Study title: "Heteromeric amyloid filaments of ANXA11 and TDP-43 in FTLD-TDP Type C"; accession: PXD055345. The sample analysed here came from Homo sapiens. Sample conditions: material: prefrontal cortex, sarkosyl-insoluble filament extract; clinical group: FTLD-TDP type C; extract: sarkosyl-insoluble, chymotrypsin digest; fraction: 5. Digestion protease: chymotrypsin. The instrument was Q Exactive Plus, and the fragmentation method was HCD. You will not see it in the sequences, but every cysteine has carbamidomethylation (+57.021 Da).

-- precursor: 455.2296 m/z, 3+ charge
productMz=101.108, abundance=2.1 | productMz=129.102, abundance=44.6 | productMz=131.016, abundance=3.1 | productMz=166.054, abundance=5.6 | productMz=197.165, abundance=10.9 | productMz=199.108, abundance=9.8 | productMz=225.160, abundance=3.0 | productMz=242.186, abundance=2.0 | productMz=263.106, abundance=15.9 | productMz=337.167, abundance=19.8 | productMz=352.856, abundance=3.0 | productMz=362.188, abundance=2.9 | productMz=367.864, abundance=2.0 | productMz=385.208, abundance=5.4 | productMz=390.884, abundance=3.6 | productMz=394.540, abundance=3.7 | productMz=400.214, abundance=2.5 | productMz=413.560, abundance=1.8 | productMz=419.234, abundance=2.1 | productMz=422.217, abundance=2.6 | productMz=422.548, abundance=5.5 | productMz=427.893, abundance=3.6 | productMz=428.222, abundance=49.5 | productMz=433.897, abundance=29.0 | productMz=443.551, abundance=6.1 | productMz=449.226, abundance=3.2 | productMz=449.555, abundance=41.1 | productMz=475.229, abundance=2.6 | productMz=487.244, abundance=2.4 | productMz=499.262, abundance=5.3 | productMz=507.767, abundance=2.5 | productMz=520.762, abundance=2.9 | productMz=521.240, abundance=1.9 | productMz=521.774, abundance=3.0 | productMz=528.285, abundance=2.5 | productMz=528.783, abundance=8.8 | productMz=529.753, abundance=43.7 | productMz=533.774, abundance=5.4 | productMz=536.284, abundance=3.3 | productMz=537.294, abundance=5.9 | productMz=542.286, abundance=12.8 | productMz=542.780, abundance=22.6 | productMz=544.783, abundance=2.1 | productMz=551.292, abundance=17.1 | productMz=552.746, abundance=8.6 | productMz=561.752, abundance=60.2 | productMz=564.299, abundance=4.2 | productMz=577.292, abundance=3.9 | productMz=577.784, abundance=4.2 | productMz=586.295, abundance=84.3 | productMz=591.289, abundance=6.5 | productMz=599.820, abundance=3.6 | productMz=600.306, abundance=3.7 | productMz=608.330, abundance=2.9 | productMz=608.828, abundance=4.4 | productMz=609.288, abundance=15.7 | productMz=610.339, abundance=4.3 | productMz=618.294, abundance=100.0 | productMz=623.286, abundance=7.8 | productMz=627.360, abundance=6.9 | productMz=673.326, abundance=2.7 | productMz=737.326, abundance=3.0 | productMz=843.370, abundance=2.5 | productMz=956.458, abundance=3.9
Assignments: a1 = 101.108; y1 = 166.054; y2-CH4SO = 199.108; b2-NH3 = 225.160; b2 = 242.186; y2 = 263.106; p-CH4SO+++ = 433.897; p-H2O+++ = 449.226; p-NH3+++ = 449.555; b10-NH3++ = 499.262; y11-CH4SO++ = 529.753; b11-H2O++ = 542.286; b11-NH3++ = 542.780; b11++ = 551.292; y11-H2O++ = 552.746; y11++ = 561.752; y6-CH4SO = 586.295; b12++ = 599.820; y12-H2O++ = 609.288; y12++ = 618.294; b6 = 627.360; y7-CH4SO = 673.326; y7 = 737.326
Call: KLGGRDSRSGSPM(ox) (near certain, 99%)
Formula: C53H94N20O20S; Calculated mass: 1362.6674 Da; Error: -0.3 ppm; Explained intensity: 65%; Bond coverage: 5 of 12; Protein: Myelin basic protein (MBP, P02686); Protein positions: 289-301; Taxon: Homo sapiens; Observed mass: 1362.667 Da; Stretches of unproven order: G3-D6, S7-S11